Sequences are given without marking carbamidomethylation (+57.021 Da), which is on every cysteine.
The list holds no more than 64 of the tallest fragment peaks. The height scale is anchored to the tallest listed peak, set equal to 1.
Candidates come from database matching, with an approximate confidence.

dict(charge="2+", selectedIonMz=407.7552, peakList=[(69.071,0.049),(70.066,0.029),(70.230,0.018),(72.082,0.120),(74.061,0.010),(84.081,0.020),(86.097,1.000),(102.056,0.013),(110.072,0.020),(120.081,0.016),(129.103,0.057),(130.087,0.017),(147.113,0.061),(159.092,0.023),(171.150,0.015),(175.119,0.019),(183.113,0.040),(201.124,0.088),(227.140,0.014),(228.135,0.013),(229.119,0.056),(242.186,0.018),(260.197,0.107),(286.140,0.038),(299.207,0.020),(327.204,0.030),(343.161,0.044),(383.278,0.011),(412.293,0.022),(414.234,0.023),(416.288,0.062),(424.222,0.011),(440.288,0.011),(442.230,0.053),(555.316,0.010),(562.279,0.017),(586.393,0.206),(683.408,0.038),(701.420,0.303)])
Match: IDGLGVLK 0.99
Mods: none
Chemical formula: C37H67N9O11
Theoretical neutral mass: 813.4960 Da
Explained intensity: 84%
Observed mass: 813.496 Da
Residues whose order the peaks leave open: G5-V6
Assigned peaks:
mz,ion
72.082,immonium V
84.081,immonium K-NH3
86.097,immonium L/I
129.103,y1-H2O
130.087,y1-NH3
147.113,y1
201.124,a2
228.135,internal GLG
229.119,b2
242.186,y2-H2O
260.197,y2
286.140,b3
327.204,internal GLGV
343.161,internal DGLG
416.288,y4
555.316,b6
586.393,y6
683.408,y7-H2O
701.420,y7

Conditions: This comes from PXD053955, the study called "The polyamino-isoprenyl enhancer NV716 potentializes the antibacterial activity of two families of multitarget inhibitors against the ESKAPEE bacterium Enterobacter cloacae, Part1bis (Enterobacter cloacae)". The sample material stems from Enterobacter cloacae. Sample details: strain: ATCC 23355; material: cell lysate; extract: streptavidin enrichment of click-labelled proteins. The digesting enzyme was trypsin. The spectra were recorded on Q Exactive Plus. Multiply charged fragments may be listed at their singly charged m/z, since the data were charge-deconvoluted.